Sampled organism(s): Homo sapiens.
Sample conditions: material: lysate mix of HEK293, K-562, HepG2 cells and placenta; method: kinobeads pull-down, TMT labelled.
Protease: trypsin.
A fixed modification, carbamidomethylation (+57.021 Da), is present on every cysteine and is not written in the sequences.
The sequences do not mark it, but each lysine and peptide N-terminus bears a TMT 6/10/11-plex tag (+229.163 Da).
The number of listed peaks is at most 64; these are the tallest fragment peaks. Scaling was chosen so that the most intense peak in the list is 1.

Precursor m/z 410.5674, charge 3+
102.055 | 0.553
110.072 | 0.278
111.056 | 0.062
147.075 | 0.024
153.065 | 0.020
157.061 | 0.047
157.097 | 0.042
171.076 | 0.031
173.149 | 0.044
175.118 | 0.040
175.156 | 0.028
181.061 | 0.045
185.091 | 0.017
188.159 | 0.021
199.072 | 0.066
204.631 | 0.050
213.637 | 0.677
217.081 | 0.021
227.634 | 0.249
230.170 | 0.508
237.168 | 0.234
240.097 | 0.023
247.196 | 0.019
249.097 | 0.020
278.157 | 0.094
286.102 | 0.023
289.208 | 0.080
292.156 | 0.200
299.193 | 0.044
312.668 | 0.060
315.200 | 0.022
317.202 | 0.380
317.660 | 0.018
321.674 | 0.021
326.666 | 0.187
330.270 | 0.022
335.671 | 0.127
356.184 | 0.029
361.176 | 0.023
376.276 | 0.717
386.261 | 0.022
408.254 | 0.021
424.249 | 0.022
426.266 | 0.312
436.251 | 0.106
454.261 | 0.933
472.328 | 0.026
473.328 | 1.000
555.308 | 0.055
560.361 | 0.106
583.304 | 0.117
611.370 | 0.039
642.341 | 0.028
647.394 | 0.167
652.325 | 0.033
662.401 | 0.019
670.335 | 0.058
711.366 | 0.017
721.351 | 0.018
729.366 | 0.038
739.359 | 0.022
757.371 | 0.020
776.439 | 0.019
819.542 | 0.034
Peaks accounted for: 376.28 y1 +K | 473.33 y2 +P | 237.17 y2 2+ | 560.36 y3 +S | 647.39 y4 +S | 776.44 y5 +E | 317.20 b1 +S | 454.26 b2 +H | 227.63 b2 2+ | 583.30 b3 +E | 292.16 b3 2+ | 670.34 b4 +S | 335.67 b4 2+ | 757.37 b5 +S | 436.25 b2-H2O | 652.33 b4-H2O | 326.67 b4-H2O 2+ | 739.36 b5-H2O | 289.21 a1 | 426.27 a2 | 555.31 a3 | 642.34 a4 | 157.10 internal SP-CO | 185.09 internal SP | 199.07 internal ES-H2O | 217.08 internal ES | 102.06 imm. E | 110.07 imm. H | 230.17 whole tag
Best candidate: SHESSPK (high, 99%)
Modifications: only the fixed ones | Monoisotopic mass: 1228.6817 Da | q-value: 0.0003 | Order taken from the database: none